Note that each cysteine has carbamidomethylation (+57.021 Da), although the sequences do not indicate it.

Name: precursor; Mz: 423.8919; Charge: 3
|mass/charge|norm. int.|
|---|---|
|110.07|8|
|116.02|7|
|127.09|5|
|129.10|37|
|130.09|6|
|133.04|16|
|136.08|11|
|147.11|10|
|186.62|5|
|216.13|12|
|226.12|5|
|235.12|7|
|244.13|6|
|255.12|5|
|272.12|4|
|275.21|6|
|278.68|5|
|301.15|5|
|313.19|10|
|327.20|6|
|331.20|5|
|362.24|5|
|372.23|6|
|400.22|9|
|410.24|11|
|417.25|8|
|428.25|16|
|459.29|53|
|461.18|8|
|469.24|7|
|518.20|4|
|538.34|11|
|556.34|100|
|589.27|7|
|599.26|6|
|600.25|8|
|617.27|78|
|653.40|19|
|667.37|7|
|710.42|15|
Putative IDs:
1. KDGVCGPPPSKK (99%)
Modifications: only the fixed ones | Formula: C54H92N16O17S | Theoretical neutral mass: 1268.6547 Da | Mass error: -0.7 ppm | Intensity explained: 82% | Bond coverage: 10 of 11 | Precursor neutral mass: 1268.654 Da | Order not fixed by the main ion series: K1-D2
Fragment ions:
556.34 → y5
617.27 → b6
459.29 → y4
129.10 → y1-H2O
653.40 → y6
133.04 → immonium C(cam)
710.42 → y7
216.13 → a2
538.34 → y5-H2O
410.24 → internal PPSK
313.19 → internal PSK
147.11 → y1
400.22 → b4
600.25 → b6-NH3
589.27 → a6
244.13 → b2
275.21 → y2
130.09 → y1-NH3
327.20 → y6^2
599.26 → b6-H2O
372.23 → a4
301.15 → b3
362.24 → y3
226.12 → b2-H2O
278.68 → y5^2
272.12 → internal DGV

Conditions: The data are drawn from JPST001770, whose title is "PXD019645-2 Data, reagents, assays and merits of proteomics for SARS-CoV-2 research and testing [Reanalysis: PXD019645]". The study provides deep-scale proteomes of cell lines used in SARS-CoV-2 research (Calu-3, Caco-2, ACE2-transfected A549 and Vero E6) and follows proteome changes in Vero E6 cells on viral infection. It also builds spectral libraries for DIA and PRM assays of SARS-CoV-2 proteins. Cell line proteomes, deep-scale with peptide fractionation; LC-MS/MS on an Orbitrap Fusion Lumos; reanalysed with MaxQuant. The peptides result from digestion with trypsin. Run on Orbitrap Fusion Lumos.